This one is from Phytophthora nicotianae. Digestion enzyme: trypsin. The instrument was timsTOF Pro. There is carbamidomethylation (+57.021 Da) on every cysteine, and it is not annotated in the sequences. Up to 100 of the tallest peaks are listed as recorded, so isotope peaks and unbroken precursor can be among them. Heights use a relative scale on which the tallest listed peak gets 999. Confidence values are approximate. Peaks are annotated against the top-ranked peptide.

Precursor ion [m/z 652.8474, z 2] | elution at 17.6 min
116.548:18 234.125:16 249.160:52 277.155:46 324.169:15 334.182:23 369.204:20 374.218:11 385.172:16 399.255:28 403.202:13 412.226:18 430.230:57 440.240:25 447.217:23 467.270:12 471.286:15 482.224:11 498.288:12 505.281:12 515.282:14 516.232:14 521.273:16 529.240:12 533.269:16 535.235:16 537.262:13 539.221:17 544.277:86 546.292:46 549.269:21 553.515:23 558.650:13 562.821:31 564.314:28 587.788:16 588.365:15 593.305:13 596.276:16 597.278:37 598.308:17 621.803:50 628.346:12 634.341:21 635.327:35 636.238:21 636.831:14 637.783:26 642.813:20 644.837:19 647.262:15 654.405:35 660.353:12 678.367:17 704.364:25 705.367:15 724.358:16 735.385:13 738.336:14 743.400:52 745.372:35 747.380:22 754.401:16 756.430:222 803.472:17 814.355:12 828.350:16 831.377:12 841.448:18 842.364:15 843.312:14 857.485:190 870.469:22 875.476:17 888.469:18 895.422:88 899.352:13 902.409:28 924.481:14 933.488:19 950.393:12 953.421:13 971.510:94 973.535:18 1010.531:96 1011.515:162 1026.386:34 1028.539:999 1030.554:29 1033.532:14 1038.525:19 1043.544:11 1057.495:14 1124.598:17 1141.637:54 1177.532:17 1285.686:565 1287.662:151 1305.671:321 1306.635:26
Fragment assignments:
y4+: 430.230
y5+: 544.277
y7+: 756.430
y8+: 857.485
y9+: 971.510
y10+: 1028.539
y11+: 1141.637
b2+: 277.155
b3+: 334.182
b5+: 549.269
b8+: 875.476
y4-H2O+: 412.226
y10-H2O+: 1010.531
y11-NH3+: 1124.598
b7-H2O+: 743.400
b10-H2O+: 1011.515
a2+: 249.160
a5+: 521.273
Possible sequences:
  YIGNTIVNGPEK (high, 99%)
Chemical formula: C58H93N15O19; Mass error: +2.3 ppm; Measured neutral mass: 1303.680 Da